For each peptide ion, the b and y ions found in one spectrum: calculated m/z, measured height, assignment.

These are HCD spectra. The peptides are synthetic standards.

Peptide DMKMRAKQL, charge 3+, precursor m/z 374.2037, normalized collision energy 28
[132.1019, 25] [y1]
[247.0747, 6] [b2]
[260.1605, 1] [y2]
[308.2005, 11] [y5 2+]
[331.6593, 3] [b5 2+]
[367.1778, 3] [b6 2+]
[373.7207, 39] [y6 2+]
[375.1697, 1] [b3]
[431.2253, 23] [b7 2+]
[437.7682, 100] [y7 2+]
[459.2926, 2] [y4]
[495.2546, 24] [b8 2+]
[503.2885, 19] [y8 2+]
[506.2101, 2] [b4]
[662.3113, 2] [b5]
[733.3484, 3] [b6]
[746.4341, 21] [y6]
[861.4434, 11] [b7]
[874.5291, 1] [y7]

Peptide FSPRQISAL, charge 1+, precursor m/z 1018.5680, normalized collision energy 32
[488.2616, 100] [b4]
[531.3137, 5] [y5]
[616.3202, 34] [b5]
[687.4148, 8] [y6]
[729.4042, 20] [b6]
[784.4676, 58] [y7]
[816.4363, 15] [b7]
[871.4996, 9] [y8]
[887.4734, 51] [b8]

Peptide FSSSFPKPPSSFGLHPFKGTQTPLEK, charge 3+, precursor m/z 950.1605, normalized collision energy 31
[147.1128, 11] [y1]
[235.1077, 13] [b2]
[276.1554, 16] [y2]
[322.1397, 4] [b3]
[389.2395, 4] [y3]
[409.1718, 10] [b4]
[486.2922, 56] [y4]
[501.2849, 3] [y9 2+]
[556.2402, 9] [b5]
[587.3399, 11] [y5]
[623.3455, 23] [y11 2+]
[677.3273, 6] [b13 2+]
[691.8750, 9] [y12 2+]
[715.3985, 4] [y6]
[781.3879, 3] [b7]
[802.3988, 21] [b15 2+]
[816.4462, 3] [y7]
[850.9252, 5] [b16 2+]
[873.4677, 19] [y8]
[878.4407, 5] [b8]
[986.0204, 10] [y18 2+]
[988.5069, 6] [b18 2+]
[1001.5626, 8] [y9]
[1034.5468, 100] [y19 2+]
[1067.5415, 6] [b20 2+]
[1098.5942, 8] [y20 2+]
[1147.1206, 32] [y21 2+]
[1148.6310, 11] [y10]
[1182.0946, 7] [b22 2+]
[1220.6548, 4] [y22 2+]
[1245.6837, 57] [y11]
[1287.1630, 5] [b24 2+]
[1351.6843, 5] [b25 2+]
[1353.6473, 6] [b13]
[1466.7314, 19] [b14]
[1603.7904, 10] [b15]

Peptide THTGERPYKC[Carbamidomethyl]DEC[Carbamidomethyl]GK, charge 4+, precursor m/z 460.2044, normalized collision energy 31
[147.1128, 9] [y1]
[204.1343, 11] [y2]
[239.1139, 65] [b2]
[340.1616, 4] [b3]
[341.6670, 5] [b6 2+]
[364.1649, 24] [y3]
[384.6362, 12] [y6 2+]
[386.1636, 2] [y9 3+]
[390.1934, 2] [b7 2+]
[397.1830, 2] [b4]
[410.8610, 2] [b10 3+]
[438.1973, 4] [y10 3+]
[448.6837, 3] [y7 2+]
[449.2033, 14] [b11 3+]
[471.7250, 5] [b8 2+]
[492.2175, 2] [b12 3+]
[493.2075, 20] [y4]
[500.2186, 18] [y12 3+]
[526.2256, 2] [b5]
[533.9012, 100] [y13 3+]
[535.7725, 5] [b9 2+]
[545.5610, 1] [b13 3+]
[564.5682, 9] [b14 3+]
[578.7417, 11] [y9 2+]
[579.5875, 15] [y14 3+]
[608.2344, 23] [y5]
[656.7923, 3] [y10 2+]
[673.3013, 1] [b11 2+]
[737.8226, 2] [b12 2+]
[749.8243, 15] [y12 2+]
[768.2651, 18] [y6]
[800.3481, 3] [y13 2+]
[896.3600, 3] [y7]

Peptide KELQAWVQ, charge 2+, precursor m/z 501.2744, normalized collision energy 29
[147.0764, 100] [y1]
[246.1448, 33] [y2]
[250.1474, 1] [b4 2+]
[285.6659, 1] [b5 2+]
[371.2289, 5] [b3]
[378.7056, 9] [b6 2+]
[428.2398, 1] [b7 2+]
[432.2242, 3] [y3]
[499.2875, 6] [b4]
[503.2613, 2] [y4]
[570.3246, 13] [b5]
[631.3198, 1] [y5]
[756.4039, 23] [b6]
[855.4723, 29] [b7]

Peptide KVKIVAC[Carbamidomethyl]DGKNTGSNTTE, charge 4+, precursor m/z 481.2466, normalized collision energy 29
[148.0604, 100] [y1]
[228.1707, 3] [b2]
[249.1081, 20] [y2]
[284.7127, 2] [b5 2+]
[320.2312, 3] [b6 2+]
[356.2656, 3] [b3]
[400.2466, 4] [b7 2+]
[405.2289, 2] [b11 3+]
[457.7600, 9] [b8 2+]
[457.9186, 2] [b13 3+]
[469.3497, 4] [b4]
[486.9293, 5] [b14 3+]
[524.9436, 12] [b15 3+]
[550.3182, 4] [b10 2+]
[558.6262, 15] [b16 3+]
[562.2467, 3] [y11 2+]
[568.4181, 5] [b5]
[592.3087, 7] [b17 3+]
[607.3397, 3] [b11 2+]
[639.4552, 4] [b6]
[686.3743, 5] [b13 2+]
[729.8903, 12] [b14 2+]
[786.9117, 18] [b15 2+]
[837.4356, 6] [b16 2+]

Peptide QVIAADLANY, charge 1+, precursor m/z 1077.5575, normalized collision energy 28
[182.0812, 1] [y1]
[228.1343, 32] [b2]
[296.1241, 10] [y2]
[341.2183, 36] [b3]
[367.1612, 7] [y3]
[412.2554, 36] [b4]
[480.2453, 5] [y4]
[483.2926, 29] [b5]
[595.2722, 3] [y5]
[598.3195, 100] [b6]
[711.4036, 59] [b7]
[737.3464, 8] [y7]
[782.4407, 40] [b8]
[850.4305, 8] [y8]

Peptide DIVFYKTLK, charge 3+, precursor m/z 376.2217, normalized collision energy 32
[147.1128, 85] [y1]
[229.1183, 18] [b2]
[260.1969, 29] [y2]
[361.2445, 67] [y3]
[400.2393, 33] [y6 2+]
[449.7735, 11] [y7 2+]
[489.3395, 43] [y4]
[652.4028, 100] [y5]
[799.4713, 61] [y6]

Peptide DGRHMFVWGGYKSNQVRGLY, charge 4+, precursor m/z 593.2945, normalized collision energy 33
[156.0768, 1] [b4 3+]
[173.0557, 1] [b2]
[182.0812, 18] [y1]
[233.6115, 8] [b4 2+]
[295.1652, 2] [y2]
[299.1317, 45] [b5 2+]
[329.1568, 11] [b3]
[352.1867, 1] [y3]
[372.6660, 100] [b6 2+]
[422.2001, 32] [b7 2+]
[436.1977, 8] [b11 3+]
[466.2157, 37] [b4]
[508.2878, 11] [y4]
[509.9283, 1] [y13 3+]
[515.2398, 7] [b8 2+]
[532.7960, 13] [y9 2+]
[543.7505, 8] [b9 2+]
[572.2613, 5] [b10 2+]
[597.2562, 36] [b5]
[607.3562, 10] [y5]
[614.3276, 5] [y10 2+]
[642.8384, 12] [y11 2+]
[671.3491, 68] [y12 2+]
[673.6637, 1] [b17 3+]
[692.6709, 1] [b18 3+]
[730.3655, 2] [b19 3+]
[735.4148, 6] [y6]
[744.3246, 29] [b6]
[752.3812, 1] [y19 3+]
[761.3564, 1] [b13 2+]
[764.3888, 67] [y13 2+]
[813.9230, 12] [y14 2+]
[818.3779, 1] [b14 2+]
[843.3930, 21] [b7]
[849.4577, 9] [y7]
[887.4572, 2] [y15 2+]
[936.4897, 27] [y8]
[952.9774, 1] [y16 2+]
[1029.4723, 1] [b8]
[1064.5847, 5] [y9]

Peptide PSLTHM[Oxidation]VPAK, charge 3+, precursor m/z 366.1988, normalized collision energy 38
[147.1128, 71] [y1]
[185.0921, 28] [b2]
[218.1499, 34] [y2]
[268.6450, 50] [b5 2+]
[298.1761, 8] [b3]
[315.2027, 100] [y3]
[342.1627, 41] [b6 2+]
[349.6863, 5] [y6 2+]
[391.6969, 4] [b7 2+]
[399.2238, 9] [b4]
[400.2102, 4] [y7 2+]
[414.2711, 16] [y4]
[536.2827, 24] [b5]
[561.3065, 7] [y5]
[683.3181, 9] [b6]
[799.4131, 3] [y7]

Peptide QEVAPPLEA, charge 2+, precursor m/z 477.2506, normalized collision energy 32
[219.0975, 16] [y2]
[357.1768, 14] [b3]
[428.2140, 92] [b4]
[525.2667, 100] [b5]
[526.2871, 26] [y5]
[622.3195, 10] [b6]
[735.4036, 49] [b7]

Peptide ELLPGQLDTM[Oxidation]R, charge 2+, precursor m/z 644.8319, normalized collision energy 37
[175.1190, 14] [y1]
[243.1339, 100] [b2]
[322.1544, 2] [y2]
[356.2180, 2] [b3]
[423.2020, 27] [y3]
[467.2266, 39] [y8 2+]
[538.2290, 19] [y4]
[651.3130, 24] [y5]
[779.3716, 11] [y6]
[836.3931, 43] [y7]
[933.4459, 50] [y8]
[1046.5299, 2] [y9]